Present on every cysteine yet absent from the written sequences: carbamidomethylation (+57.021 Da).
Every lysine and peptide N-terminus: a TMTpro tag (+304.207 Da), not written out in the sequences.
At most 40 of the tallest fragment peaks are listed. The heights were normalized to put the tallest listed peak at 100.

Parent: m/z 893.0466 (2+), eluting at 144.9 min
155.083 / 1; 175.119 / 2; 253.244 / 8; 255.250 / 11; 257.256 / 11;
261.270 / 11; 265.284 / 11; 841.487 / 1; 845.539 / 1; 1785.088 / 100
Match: GSGLLLVTGPLALNR
Match probability: 0.60
Other possibilities: none close
Precursor neutral mass: 1784.079 Da
Fragment matches:
155.083 / 1 "?"; 175.119 / 2 "y(1)"; 253.244 / 8 "?"; 255.250 / 11 "?"; 257.256 / 11 "?";
261.270 / 11 "?"; 265.284 / 11 "?"; 841.487 / 1 "y(8)"; 845.539 / 1 "b(6)"; 1785.088 / 100 "p"

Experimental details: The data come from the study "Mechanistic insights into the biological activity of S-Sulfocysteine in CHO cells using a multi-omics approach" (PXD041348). Taxon: Cricetulus griseus. Experimental condition: run type: fraction series; strain: CHO-K1 GS; material: cells; extract: tryptic peptides, high pH reversed-phase fraction; fraction: fraction 4. Proteins were proteolysed with trypsin. The spectra were recorded on timsTOF Pro.